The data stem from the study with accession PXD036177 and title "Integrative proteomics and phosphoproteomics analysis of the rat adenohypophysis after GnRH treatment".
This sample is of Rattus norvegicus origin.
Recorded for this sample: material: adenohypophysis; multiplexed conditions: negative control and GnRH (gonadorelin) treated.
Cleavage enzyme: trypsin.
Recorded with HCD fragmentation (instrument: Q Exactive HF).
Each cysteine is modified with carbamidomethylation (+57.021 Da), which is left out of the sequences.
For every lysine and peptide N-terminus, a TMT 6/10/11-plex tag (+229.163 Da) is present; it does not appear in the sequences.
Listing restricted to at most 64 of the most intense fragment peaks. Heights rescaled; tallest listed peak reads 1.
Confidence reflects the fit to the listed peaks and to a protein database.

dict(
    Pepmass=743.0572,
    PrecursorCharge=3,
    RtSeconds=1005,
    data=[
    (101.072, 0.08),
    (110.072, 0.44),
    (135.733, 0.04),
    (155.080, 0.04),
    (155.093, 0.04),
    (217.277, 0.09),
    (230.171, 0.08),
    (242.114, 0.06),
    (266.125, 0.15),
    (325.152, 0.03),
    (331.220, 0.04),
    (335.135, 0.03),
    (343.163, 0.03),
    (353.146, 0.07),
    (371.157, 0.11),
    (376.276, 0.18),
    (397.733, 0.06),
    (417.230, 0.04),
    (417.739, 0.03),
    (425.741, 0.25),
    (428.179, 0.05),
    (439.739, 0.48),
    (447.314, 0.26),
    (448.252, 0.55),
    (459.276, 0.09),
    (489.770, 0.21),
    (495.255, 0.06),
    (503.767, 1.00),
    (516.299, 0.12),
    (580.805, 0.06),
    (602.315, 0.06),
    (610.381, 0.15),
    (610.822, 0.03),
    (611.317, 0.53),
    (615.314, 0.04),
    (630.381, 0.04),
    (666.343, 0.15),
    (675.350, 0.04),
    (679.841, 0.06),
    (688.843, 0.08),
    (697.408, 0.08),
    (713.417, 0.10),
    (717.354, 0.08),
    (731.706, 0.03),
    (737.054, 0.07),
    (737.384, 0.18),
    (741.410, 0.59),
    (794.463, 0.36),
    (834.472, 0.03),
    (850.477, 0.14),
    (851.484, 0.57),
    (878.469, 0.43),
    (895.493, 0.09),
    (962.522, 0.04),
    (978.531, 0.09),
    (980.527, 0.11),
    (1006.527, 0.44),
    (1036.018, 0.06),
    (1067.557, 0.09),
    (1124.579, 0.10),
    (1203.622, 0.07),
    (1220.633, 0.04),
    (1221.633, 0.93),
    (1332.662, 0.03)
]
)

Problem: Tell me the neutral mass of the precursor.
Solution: Neutral mass: 2226.150 Da; formula: (m/z − 1.00728) × 3.

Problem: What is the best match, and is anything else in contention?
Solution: TQGPQHQPGSEGPSYAK, 99%

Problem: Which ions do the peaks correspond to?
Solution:
m/z 376.28: y1+
m/z 447.31: y2+
m/z 610.38: y3+
m/z 697.41: y4+
m/z 794.46: y5+
m/z 397.73: y5++
m/z 851.48: y6+
m/z 980.53: y7+
m/z 1067.56: y8+
m/z 1124.58: y9+
m/z 1221.63: y10+
m/z 611.32: y10++
m/z 675.35: y11++
m/z 331.22: b1+
m/z 459.28: b2+
m/z 516.30: b3+
m/z 741.41: b5+
m/z 878.47: b6+
m/z 439.74: b6++
m/z 1006.53: b7+
m/z 503.77: b7++
m/z 580.81: b9++
m/z 688.84: b11++
m/z 717.35: b12++
m/z 962.52: y7-H2O+
m/z 1203.62: y10-H2O+
m/z 602.32: y10-H2O++
m/z 1332.66: y11-NH3+
m/z 666.34: y11-H2O++
m/z 495.26: b7-NH3++
m/z 615.31: b10-H2O++
m/z 679.84: b11-H2O++
m/z 713.42: a5+
m/z 850.48: a6+
m/z 978.53: a7+
m/z 737.05: p-H2O+++
m/z 737.38: p-NH3+++
m/z 155.08: internal GP
m/z 242.11: internal PGS
m/z 266.13: internal QH
m/z 371.16: internal PGSE
m/z 428.18: internal PGSEG
m/z 101.07: imm Q
m/z 110.07: imm H
m/z 230.17: intact tag

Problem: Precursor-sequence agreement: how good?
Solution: The theoretical value, m/z 743.0551, yields a relative error of +2.8 ppm.